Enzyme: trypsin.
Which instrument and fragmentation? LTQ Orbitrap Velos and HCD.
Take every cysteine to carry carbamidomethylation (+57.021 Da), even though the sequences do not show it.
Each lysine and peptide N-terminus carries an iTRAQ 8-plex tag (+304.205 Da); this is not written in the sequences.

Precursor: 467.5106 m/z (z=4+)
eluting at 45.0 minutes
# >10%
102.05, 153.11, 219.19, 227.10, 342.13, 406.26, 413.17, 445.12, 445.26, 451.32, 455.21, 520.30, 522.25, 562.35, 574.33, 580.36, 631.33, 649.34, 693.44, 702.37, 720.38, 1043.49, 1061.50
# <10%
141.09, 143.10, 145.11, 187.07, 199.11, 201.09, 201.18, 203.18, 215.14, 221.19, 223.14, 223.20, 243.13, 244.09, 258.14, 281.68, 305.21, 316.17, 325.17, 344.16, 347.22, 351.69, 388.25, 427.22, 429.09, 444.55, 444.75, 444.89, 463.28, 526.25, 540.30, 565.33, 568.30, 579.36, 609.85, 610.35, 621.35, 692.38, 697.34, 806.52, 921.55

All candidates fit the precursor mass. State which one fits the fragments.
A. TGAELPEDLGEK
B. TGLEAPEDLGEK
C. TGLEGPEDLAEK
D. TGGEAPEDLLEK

D: TGGEAPEDLLEK.

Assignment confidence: almost certain, 99%
Ion assignments:
451.32	y1+
580.36	y2+
693.44	y3+
347.22	y3++
806.52	y4+
921.55	y5+
574.33	y7++
609.85	y8++
406.26	b1+
463.28	b2+
520.30	b3+
649.34	b4+
720.38	b5+
1061.50	b8+
562.35	y2-H2O+
281.68	y2-H2O++
565.33	y7-H2O++
631.33	b4-H2O+
702.37	b5-H2O+
1043.49	b8-H2O+
621.35	a4+
692.38	a5+
187.07	GE internal
199.11	PE-CO internal
201.09	EA internal
215.14	LE-CO internal
227.10	PE internal
243.13	LE internal
244.09	GGE internal
342.13	PED internal
413.17	APED internal
455.21	PEDL internal
568.30	PEDLL internal
697.34	PEDLLE internal
102.05	Imm-E
305.21	intact tag
610.35	y8++ M+1